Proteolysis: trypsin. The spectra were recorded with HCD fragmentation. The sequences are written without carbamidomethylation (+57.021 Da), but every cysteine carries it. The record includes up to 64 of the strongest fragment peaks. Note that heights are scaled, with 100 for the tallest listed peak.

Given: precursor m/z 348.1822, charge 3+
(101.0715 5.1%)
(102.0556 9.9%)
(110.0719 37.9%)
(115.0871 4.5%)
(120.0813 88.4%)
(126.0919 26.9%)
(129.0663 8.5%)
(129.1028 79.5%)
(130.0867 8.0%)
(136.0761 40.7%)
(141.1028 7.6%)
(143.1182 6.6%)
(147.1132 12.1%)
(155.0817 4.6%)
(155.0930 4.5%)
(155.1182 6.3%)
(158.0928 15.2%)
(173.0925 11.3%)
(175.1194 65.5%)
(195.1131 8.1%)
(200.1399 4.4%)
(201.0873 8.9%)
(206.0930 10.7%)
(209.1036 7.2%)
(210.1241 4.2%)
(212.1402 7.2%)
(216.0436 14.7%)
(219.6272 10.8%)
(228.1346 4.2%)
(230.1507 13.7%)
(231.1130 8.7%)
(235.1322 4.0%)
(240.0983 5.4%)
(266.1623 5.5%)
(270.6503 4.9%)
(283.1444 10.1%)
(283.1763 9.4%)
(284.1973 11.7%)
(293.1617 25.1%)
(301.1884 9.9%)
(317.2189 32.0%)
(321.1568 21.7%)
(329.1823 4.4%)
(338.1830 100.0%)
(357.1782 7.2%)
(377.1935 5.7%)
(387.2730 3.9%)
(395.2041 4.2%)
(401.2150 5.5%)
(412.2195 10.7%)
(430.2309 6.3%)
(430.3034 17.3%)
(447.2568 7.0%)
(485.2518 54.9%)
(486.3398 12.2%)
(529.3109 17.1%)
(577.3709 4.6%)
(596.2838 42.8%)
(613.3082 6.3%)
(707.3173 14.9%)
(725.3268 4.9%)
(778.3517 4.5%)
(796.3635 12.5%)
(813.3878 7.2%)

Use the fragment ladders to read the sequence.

For the precursor at m/z 348.1822 in charge state 3+, the neutral mass is 1041.525 Da.

The y-ion series, read from the C-terminus, with a start of 19.018 (water plus a proton):
y1 175.1194: +156.1016 = R
y2 338.1830: +163.0636 = Y
y3 485.2518: +147.0688 = F
y4 613.3082: +128.0564 = Q
y6 813.3878: +200.0796 = a gap, perhaps A + E
Last y -> MH+ (whole peptide): 229.14 = a gap, perhaps K + T

b ladder as read from the N-terminus, with a proton (1.007) as the base:
b2 230.1507: +229.1434 = a gap, perhaps K + T
b3 301.1884: +71.0377 = A
b4 430.2309: +129.0425 = E

Together the steps give [gap 229.1434]AEQFYR, with each open stretch written as its mass.

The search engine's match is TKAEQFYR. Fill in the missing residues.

The gap of 229.1434 is TK, calculated 229.143.
Its calculated mass is 1041.524 Da, and the precursor gives 1041.525.

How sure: 0.99
Ion assignments:
y(1): 175.1194
y(2): 338.1830
y(3): 485.2518
y(4): 613.3082
y(6): 813.3878
b(2): 230.1507
b(3): 301.1884
b(4): 430.2309
y(1)-NH3: 158.0928
y(2)-NH3: 321.1568
y(4)-NH3: 596.2838
y(5)-NH3: 725.3268
y(6)-NH3: 796.3635
b(2)-H2O: 212.1402
b(3)-H2O: 283.1763
b(4)-H2O: 412.2195
internal AE-CO: 173.0925
internal KA: 200.1399
internal AE: 201.0873
internal KAE: 329.1823
immonium Q: 101.0715
immonium E: 102.0556
immonium F: 120.0813
immonium Y: 136.0761